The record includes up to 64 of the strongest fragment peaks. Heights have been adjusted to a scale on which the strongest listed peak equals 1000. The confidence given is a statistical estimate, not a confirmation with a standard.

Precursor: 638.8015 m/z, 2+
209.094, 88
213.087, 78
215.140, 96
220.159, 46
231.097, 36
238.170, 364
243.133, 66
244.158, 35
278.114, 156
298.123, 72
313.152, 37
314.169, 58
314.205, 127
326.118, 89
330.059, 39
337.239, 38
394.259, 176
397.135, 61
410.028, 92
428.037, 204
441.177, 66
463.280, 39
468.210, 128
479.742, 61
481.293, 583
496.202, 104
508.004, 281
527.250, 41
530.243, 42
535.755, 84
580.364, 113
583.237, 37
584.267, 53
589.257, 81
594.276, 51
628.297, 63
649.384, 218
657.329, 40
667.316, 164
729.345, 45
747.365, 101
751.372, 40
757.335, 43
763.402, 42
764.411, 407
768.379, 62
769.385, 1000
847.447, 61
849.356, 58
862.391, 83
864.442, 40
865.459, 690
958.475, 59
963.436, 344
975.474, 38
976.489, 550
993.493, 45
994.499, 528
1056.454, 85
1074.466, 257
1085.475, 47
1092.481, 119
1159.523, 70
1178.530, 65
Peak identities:
| m/z | ion |
|---|---|
| 238.170 | y2 |
| 337.239 | y3 |
| 394.259 | y4 |
| 481.293 | y5 |
| 580.364 | y6 |
| 747.365 | y7 |
| 862.391 | y8 |
| 963.436 | y9 |
| 1092.481 | y10 |
| 314.169 | b3 |
| 530.243 | b5 |
| 220.159 | y2-18 |
| 463.280 | y5-18 |
| 649.384 | y7-98 |
| 729.345 | y7-18 |
| 764.411 | y8-98 |
| 865.459 | y9-98 |
| 994.499 | y10-98 |
| 1074.466 | y10-18 |
| 594.276 | y11-18(2+) |
| 213.087 | internal ET-18 |
| 215.140 | internal LE-28 |
| 231.097 | internal ET |
| 243.133 | internal LE |
Sequence: ALETDS(+79.97)VSGVSK(+4.03), probability 99%
Precursor mass error: -1.0 ppm | Share of listed intensity explained: 50% | Cleavages seen: 9 of 11 | Source protein: Polycomb protein SUZ12 (SUZ12, Q15022) | Measured neutral mass: 1275.588 Da

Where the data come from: organism=Homo sapiens. Proteins were proteolysed with trypsin. Recorded on Q Exactive HF-X. Multiply charged fragments may be listed at their singly charged m/z, since the data were charge-deconvoluted.